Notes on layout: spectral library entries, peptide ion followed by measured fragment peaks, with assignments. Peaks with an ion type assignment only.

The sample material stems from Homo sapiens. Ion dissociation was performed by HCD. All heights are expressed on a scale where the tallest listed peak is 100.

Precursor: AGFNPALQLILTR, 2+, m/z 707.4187
'185.13': 1.3 (int AL), '197.13': 1.5 (int LT-H2O), '199.18': 2.8 (int LI-CO)
'205.10': 2.6 (int GF), '212.10': 2.9 (int NP), '215.14': 2.7 (int LT)
'227.17': 1.7 (int LI), '234.12': 1.6 (int FN-CO), '242.15': 1.8 (int LQ)
'262.12': 13.9 (int FN), '276.13': 17.4 (b3+), '276.17': 5.0 (y2+)
'282.18': 2.8 (int PAL), '283.14': 2.6 (int NPA), '319.14': 4.9 (int GFN)
'362.18': 2.3 (a4+), '373.15': 2.1 (b4-NH3+), '389.25': 11.7 (y3+)
'390.18': 6.9 (b4+), '410.24': 3.1 (int PALQ), '470.20': 8.2 (b5-NH3+)
'487.23': 1.3 (b5+), '502.33': 10.4 (y4+), '512.83': 20.8 (y9++)
'541.24': 8.7 (b6-NH3+), '558.27': 1.6 (b6+), '569.85': 2.6 (y10++)
'615.42': 14.4 (y5+), '654.32': 3.1 (b7-NH3+), '671.35': 1.8 (b7+)
'726.46': 1.8 (y6-NH3+), '743.48': 27.5 (y6+), '782.38': 1.5 (b8-NH3+)
'799.41': 1.5 (b8+), '856.56': 26.7 (y7+), '895.47': 3.3 (b9-NH3+)
'927.60': 16.9 (y8+), '1007.63': 1.7 (y9-NH3+), '1024.65': 100.0 (y9+)
'1138.70': 9.7 (y10+)
Posterior probability: 99%